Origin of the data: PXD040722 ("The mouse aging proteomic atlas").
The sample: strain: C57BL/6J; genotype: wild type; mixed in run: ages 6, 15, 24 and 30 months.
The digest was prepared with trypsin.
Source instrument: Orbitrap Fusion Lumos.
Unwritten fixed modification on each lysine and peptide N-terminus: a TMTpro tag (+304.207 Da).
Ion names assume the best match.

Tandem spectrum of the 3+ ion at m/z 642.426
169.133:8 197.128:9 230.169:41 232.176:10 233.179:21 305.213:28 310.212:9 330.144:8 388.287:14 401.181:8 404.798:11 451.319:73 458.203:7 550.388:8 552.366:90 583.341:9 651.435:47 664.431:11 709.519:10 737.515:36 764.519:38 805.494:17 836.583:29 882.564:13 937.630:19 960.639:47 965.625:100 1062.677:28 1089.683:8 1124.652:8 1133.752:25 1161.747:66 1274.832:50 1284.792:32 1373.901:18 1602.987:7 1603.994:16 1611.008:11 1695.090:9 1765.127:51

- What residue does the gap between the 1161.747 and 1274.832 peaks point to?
  Spacing 113.085 -> leucine or isoleucine (L/I), residue mass 113.084.

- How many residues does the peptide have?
  9 residues long.

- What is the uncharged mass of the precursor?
  Evaluating 3 × (m/z − 1.00728) gives 1924.256 Da.

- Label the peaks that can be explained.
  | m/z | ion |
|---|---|
| 451.319 | y1 +K |
| 552.366 | y2 +T |
| 651.435 | y3 +V |
| 764.519 | y4 +L |
| 960.639 | y6 +PV |
| 1089.683 | y7 +E |
| 737.515 | b1 +K |
| 836.583 | b2 +V |
| 965.625 | b3 +E |
| 1062.677 | b4 +P |
| 1161.747 | b5 +V |
| 1274.832 | b6 +L |
| 1373.901 | b7 +V |
| 709.519 | a1 |
| 937.630 | a3 |
| 1133.752 | a5 |
| 169.133 | internal-PV-CO |
| 197.128 | internal-PV |
| 310.212 | internal-PVL |
| 305.213 | whole tag |

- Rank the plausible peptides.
  KVEPVLVTK, 99%